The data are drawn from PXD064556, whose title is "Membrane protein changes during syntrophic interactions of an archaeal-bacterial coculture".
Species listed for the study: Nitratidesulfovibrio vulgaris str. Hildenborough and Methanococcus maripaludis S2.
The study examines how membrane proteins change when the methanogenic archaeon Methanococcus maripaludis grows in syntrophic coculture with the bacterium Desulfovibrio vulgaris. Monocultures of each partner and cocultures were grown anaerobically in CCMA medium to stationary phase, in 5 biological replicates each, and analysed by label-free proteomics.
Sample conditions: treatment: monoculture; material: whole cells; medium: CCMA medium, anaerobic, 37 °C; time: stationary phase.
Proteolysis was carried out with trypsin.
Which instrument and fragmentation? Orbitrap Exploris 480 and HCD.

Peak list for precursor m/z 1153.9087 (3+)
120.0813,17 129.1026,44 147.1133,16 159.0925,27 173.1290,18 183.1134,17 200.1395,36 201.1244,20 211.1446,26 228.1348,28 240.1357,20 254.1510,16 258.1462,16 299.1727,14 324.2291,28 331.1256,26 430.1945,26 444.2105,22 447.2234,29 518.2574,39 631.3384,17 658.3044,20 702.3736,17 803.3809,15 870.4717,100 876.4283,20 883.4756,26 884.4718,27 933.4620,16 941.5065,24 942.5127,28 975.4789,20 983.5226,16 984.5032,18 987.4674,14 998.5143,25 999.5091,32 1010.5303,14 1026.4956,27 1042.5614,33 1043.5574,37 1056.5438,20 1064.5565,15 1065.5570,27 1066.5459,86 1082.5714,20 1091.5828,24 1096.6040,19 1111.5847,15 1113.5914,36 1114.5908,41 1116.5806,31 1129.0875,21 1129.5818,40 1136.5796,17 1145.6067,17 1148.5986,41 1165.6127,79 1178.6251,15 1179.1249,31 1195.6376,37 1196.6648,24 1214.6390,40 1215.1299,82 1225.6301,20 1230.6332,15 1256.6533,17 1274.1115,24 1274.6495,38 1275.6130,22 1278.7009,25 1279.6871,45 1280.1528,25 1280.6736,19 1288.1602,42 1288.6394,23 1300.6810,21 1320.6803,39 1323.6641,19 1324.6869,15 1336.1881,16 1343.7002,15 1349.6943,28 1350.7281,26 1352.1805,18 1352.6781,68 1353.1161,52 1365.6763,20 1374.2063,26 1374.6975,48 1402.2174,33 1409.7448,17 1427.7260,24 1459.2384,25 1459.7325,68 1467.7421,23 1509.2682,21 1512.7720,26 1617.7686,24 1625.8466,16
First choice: ISAGDVDVEM(+15.99)AVEGTELIFNKNIDTIVYMTR (90%)
Mods: oxidation on M10; Calculated monoisotopic mass: 3458.6949 Da; Precursor error: +2.7 ppm; Explained intensity: 17%; Protein match: NYN domain-containing protein (MMP1050, Q6LYE1); Residues: 82-112; Species: Methanococcus maripaludis; Measured neutral mass: 3458.704 Da; Residues the ladder does not order: I1-S2, A3-D5, E9-A11, G14-K21, T25-R31
Assignments:
mz,ion
883.4756,y(7)
998.5143,y(8)
1111.5847,y(9)
1225.6301,y(10)
1064.5565,y(18)^2+
1129.0875,y(19)^2+
1178.6251,y(20)^2+
1352.1805,y(23)^2+
1459.2384,y(25)^2+
201.1244,b(2)
444.2105,b(5)
658.3044,b(7)
183.1134,b(2)-H2O
254.1510,b(3)-H2O
173.1290,a(2)
120.0813,imm(F)
884.4718,y(7) 13C
1129.5818,y(19)^2+ 13C
1179.1249,y(20)^2+ 13C
1459.7325,y(25)^2+ 13C
Likely also present: IPLLGQEM(+15.99)VVVKLDTDDDLAIVGTEAYEGVIK [z=3] - y(1) 147.1133, b(2) 211.1446, b(3) 324.2291, y(10) 1066.5459, y(11) 1165.6127, y(12) 1278.7009